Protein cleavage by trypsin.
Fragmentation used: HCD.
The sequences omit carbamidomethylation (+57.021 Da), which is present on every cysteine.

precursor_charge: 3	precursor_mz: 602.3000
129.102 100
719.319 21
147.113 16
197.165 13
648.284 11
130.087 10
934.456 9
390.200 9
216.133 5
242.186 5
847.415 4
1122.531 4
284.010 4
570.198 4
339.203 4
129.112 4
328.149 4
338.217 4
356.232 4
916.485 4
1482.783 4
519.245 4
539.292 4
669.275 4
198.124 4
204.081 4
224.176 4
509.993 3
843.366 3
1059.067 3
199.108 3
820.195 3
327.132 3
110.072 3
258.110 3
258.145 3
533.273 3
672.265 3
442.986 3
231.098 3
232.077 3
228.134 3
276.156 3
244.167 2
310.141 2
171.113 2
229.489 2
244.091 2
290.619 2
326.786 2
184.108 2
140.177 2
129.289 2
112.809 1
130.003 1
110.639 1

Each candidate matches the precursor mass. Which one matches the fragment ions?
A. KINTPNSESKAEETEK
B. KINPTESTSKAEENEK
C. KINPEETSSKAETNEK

Answer: B, KINPTESTSKAEENEK. The counts of b and y ions that match are 4 for A, 11 for B and 5 for C.

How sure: 90%
Fragment ions: 129.102 -> y(1)-H2O | 719.319 -> y(6) | 147.113 -> y(1) | 648.284 -> y(5) | 130.087 -> y(1)-NH3 | 934.456 -> y(8) | 390.200 -> y(3) | 242.186 -> b(2) | 847.415 -> y(7) | 1122.531 -> y(10) | 339.203 -> b(3)-NH3 | 328.149 -> internal-PTE | 338.217 -> b(3)-H2O | 356.232 -> b(3) | 519.245 -> y(4) | 224.176 -> b(2)-H2O | 258.145 -> y(2)-H2O | 276.156 -> y(2) | 310.141 -> internal-PTE-H2O